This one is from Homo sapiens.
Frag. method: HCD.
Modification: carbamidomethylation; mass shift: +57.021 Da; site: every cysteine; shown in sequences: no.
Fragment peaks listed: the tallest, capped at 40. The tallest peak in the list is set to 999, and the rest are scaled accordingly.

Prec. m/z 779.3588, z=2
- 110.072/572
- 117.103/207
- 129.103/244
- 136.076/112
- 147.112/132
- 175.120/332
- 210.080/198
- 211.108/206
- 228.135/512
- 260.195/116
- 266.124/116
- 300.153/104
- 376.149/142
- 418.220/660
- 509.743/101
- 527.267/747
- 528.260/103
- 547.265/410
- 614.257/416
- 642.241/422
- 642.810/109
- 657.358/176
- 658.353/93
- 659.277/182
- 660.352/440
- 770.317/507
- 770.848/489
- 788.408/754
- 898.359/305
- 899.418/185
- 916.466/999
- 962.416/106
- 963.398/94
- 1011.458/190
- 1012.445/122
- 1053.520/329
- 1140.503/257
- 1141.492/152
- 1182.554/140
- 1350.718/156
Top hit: (pyro)-QYTEHQQLEGWR (99%)
Precursor mass error: +1.4 ppm | Bond coverage: 8 of 11 | Order taken from the database: Q1-T3, G10-W11
Peak assignments:
  110.07 immonium H
  136.08 immonium Y
  175.12 y_1
  266.12 internal HQ
  376.15 b_3
  418.22 y_3
  527.27 y_8^2+
  547.27 y_4
  614.26 a_5
  642.24 b_5
  660.35 y_5
  770.32 b_6
  770.85 p-NH3^2+
  788.41 y_6
  898.36 b_7
  916.47 y_7
  1011.46 b_8
  1053.52 y_8
  1140.50 b_9
  1182.55 y_9